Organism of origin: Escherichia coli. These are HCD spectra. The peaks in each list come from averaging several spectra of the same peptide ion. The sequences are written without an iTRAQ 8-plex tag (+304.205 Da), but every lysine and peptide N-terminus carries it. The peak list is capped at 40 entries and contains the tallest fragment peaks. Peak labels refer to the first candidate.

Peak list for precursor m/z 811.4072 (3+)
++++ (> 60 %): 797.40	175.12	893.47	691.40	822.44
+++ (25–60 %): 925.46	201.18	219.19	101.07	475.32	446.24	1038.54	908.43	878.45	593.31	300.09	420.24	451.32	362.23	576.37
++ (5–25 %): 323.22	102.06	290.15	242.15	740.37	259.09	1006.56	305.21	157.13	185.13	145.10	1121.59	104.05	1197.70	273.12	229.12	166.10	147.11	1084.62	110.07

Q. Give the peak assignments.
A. 175.12 (y1) | 290.15 (y2) | 446.24 (y4) | 593.31 (y5) | 740.37 (y6) | 797.40 (y7) | 925.46 (y8) | 1038.54 (y9) | 362.23 (b1) | 475.32 (b2) | 576.37 (b3) | 691.40 (b4) | 822.44 (b5) | 893.47 (b6) | 1006.56 (b7) | 1121.59 (b8) | 273.12 (y2-NH3) | 908.43 (y8-NH3) | 157.13 (int. AL-CO) | 185.13 (int. AL) | 229.12 (int. LD) | 242.15 (int. LQ) | 101.07 (imm. Q) | 104.05 (imm. M) | 305.21 (intact tag)

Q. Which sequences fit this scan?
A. GLTN[Deamidated]MALDDSALQGFFGVDR (99%)

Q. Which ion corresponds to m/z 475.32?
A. m/z 475.32 is due to b2, that is, the first 2 residues (GL), charge 1+.

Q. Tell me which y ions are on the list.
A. y1, y2, y4, y5, y6, y7, y8 and y9.

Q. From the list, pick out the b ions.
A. b1, b2, b3, b4, b5, b6, b7 and b8.